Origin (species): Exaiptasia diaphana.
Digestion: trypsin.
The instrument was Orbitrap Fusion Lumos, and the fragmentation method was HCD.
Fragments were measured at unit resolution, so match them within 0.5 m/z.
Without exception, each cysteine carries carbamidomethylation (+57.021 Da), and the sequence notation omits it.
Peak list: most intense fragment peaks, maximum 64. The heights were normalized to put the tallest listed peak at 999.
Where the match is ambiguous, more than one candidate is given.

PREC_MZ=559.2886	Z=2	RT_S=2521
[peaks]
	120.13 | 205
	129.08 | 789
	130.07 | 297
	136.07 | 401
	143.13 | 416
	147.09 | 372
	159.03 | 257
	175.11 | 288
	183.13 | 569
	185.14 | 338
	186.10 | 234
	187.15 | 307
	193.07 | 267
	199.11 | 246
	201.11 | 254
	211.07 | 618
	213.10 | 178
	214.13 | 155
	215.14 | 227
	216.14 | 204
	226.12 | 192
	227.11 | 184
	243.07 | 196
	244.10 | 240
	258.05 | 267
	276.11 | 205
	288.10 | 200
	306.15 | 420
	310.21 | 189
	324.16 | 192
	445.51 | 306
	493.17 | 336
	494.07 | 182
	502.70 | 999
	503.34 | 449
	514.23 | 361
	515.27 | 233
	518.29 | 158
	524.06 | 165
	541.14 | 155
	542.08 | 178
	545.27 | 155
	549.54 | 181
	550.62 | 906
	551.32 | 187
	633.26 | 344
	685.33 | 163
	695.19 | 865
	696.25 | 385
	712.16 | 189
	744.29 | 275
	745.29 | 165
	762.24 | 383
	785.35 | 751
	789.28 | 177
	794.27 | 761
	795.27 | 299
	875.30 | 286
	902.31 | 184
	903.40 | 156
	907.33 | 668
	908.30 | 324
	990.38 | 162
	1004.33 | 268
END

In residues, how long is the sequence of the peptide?
10 residues in total.

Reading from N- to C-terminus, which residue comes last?
Arginine [R].

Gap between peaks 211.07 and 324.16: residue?
The gap amounts to 113.09; the matching residue is leucine or isoleucine (L/I) at residue mass 113.08.

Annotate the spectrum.
y1	175.11
a2	183.13
b2-H2O	193.07
b2	211.07
b3-H2O	306.15
b3	324.16
y4	493.17
y9++	502.70
y6	695.19
y6 M+1	696.25
y7	794.27
y7 M+1	795.27
y8	907.33
y8 M+1	908.30
y9	1004.33

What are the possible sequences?
LPLVSDGTCR (99%)

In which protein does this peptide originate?
Peptidase S1 domain-containing protein (A0A913Y0D6), residues 199 to 208.

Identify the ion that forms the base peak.
The identity of the m/z 502.70 peak is y9++: the last 9 residues (PLVSDGTCR), charge 2+.

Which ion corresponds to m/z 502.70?
m/z 502.70 corresponds to y9++, i.e. the last 9 residues (PLVSDGTCR), charge 2+.

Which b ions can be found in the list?
b2 and b3.